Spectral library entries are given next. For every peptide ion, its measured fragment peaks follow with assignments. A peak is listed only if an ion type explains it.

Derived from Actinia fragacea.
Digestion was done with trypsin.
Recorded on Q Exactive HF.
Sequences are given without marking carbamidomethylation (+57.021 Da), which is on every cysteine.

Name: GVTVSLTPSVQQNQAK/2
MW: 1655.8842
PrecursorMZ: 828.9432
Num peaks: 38
129.102 9 a2
147.112 3 y1
157.097 7 b2
187.107 3 int(VS)
201.123 6 y2-NH3
218.149 3 y2
240.134 22 b3-H2O
258.144 22 b3
270.144 4 int(TVS-H2O)
284.160 3 int(PSV)
288.155 4 int(TVS)
302.170 5 int(SLT)
329.218 3 a4
339.202 16 b4-H2O
357.212 5 b4
401.237 4 int(TVSL)
426.234 4 b5-H2O
444.243 4 b5
460.249 7 y4
500.262 5 y9++
539.315 4 b6-H2O
571.279 3 y5-NH3
588.305 5 y5
640.363 6 b7-H2O
658.374 3 b7
699.337 4 y6-NH3
716.368 8 y6
815.430 5 y7
902.465 4 y8
982.497 10 y9-NH3
999.519 100 y9
1083.541 4 y10-NH3
1100.566 37 y10
1213.650 11 y11
1282.670 4 y12-H2O
1283.662 4 y12-NH3
1300.683 22 y12
1399.737 3 y13
ID confidence: 0.90

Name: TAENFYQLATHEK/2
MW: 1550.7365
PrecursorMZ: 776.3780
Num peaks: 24
101.071 16 immonium Q
102.055 26 immonium E
110.071 41 immonium H
120.081 27 immonium F
129.102 56 y1-H2O
130.086 15 y1-NH3
136.075 68 immonium Y
145.097 56 a2
147.112 45 y1
173.091 73 b2
258.144 17 y2-H2O
276.154 21 y2
302.134 28 b3
514.259 34 y4
535.248 15 a5
563.244 15 b5
585.295 38 y5
698.380 34 y6
809.414 19 y7-NH3
826.437 46 y7
989.503 100 y8
1136.572 33 y9
1250.603 42 y10
1379.650 26 y11
ID confidence: 0.99

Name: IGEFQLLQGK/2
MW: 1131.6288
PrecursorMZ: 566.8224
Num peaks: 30
101.071 29 immonium Q
102.055 34 immonium E
120.081 64 immonium F
129.102 96 y1-H2O
130.086 24 y1-NH3
143.117 27 a2
147.112 45 y1
171.112 62 b2
187.071 16 int(GE)
199.180 28 int(LL-CO)
204.133 48 y2
227.175 17 int(LL)
272.156 15 a3
276.133 20 int(FQ)
300.154 38 b3
314.182 25 y3-H2O
315.165 29 y3-NH3
332.192 40 y3
334.139 15 int(GEF)
355.233 13 int(QLL)
445.275 52 y4
558.360 45 y5
575.278 20 b5
669.389 21 y6-NH3
686.417 26 y6
688.365 13 b6
833.484 46 y7
962.523 20 y8
1002.524 15 y9-NH3
1019.547 100 y9
ID confidence: 0.99